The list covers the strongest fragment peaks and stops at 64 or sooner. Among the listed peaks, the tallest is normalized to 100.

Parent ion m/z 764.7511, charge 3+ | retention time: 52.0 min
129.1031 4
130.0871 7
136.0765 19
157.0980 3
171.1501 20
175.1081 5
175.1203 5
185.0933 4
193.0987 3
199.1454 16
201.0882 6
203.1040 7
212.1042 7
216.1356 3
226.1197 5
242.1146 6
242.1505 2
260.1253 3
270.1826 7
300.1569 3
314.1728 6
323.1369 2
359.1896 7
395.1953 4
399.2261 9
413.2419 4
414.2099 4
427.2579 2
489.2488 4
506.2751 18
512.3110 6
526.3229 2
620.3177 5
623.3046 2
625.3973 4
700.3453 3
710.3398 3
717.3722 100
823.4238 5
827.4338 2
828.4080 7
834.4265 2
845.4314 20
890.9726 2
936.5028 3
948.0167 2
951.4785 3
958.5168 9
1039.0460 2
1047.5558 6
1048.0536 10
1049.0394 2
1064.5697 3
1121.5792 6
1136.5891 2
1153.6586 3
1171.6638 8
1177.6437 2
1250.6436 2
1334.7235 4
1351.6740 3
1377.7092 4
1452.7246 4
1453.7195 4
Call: VVAEILSKTTEYLQPNPAYR
Confidence: 0.99
Molecular formula: C104H166N26O32 | Matched intensity: 83% | Cleavages seen: 14 of 19 | From protein: Endophilin-A3 (SH3GL3, Q99963) | Position in protein: 46-65 | Precursor neutral mass: 2291.231 Da
Matched peaks: 717.3722 is y(6); 171.1501 is a(2); 845.4314 is y(7); 136.0765 is immonium Y; 506.2751 is y(4); 199.1454 is b(2); 1048.0536 is y(18)²⁺ 13C; 399.2261 is b(4); 958.5168 is y(8); 1171.6638 is b(11); 828.4080 is y(7)-NH3; 203.1040 is TT internal; 212.1042 is PN internal; 359.1896 is y(6)²⁺; 270.1826 is b(3); 1121.5792 is y(9); 1047.5558 is y(18)²⁺; 314.1728 is AEI internal; 512.3110 is b(5); 201.0882 is AE internal; 226.1197 is QP internal; 620.3177 is y(5); 175.1081 is TT-CO internal; 175.1203 is y(1); 413.2419 is VAEI internal; 1334.7235 is b(12); 1453.7195 is y(12) 13C; 625.3973 is b(6); 185.0933 is TT-H2O internal; 489.2488 is y(4)-NH3; 1452.7246 is y(12); 300.1569 is VAE internal; 216.1356 is SK internal; 1351.6740 is y(11); 1153.6586 is b(11)-H2O; 700.3453 is y(6)-NH3; 890.9726 is y(15)²⁺; 242.1505 is LQ internal; 1039.0460 is y(18)-NH3²⁺; 427.2579 is AEIL internal; 834.4265 is y(14)²⁺

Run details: Biological source: Homo sapiens. Digestion of the proteins employed trypsin. Spectra were acquired by HCD fragmentation.